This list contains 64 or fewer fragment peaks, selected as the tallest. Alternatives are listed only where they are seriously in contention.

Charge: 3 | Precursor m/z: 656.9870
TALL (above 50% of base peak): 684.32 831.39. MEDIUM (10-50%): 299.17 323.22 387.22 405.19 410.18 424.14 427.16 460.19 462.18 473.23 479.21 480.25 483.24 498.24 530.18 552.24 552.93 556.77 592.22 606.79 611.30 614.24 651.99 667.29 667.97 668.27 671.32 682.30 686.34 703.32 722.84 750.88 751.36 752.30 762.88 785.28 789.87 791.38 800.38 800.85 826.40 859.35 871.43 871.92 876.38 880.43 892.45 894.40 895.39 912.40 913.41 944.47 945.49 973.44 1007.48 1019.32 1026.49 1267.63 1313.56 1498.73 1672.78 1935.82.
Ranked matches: {"QVAATGDGPDIIFWAHDR": "confident, 99%"}
Error: -5.0 ppm | Neutral mass: 1967.939 Da | Stretches of unproven order: Q1-A3, T5-D10, A15-R18
Marked peaks: y_5 (684.32), y_6 (831.39), y_4 (498.24), y_14^2+ (800.38), y_7 (944.47), b_11-18 (1007.48), y_3-17 (410.18), y_5-17 (667.29), b_10 (912.40), internal FWA (405.19), b_3 (299.17), b_13-18 (1267.63), y_14-18^2+ (791.38), b_10-18 (894.40)

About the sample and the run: The sample originates from Mus musculus. Recorded for this sample: material: sperm from caudal epididymis; time: 8 weeks old; multiplexed genotypes: Tmem232 knockout and wild type. enzyme=trypsin. Acquisition instrument: timsTOF Pro. Note that fragments of known charge are reported as if singly charged.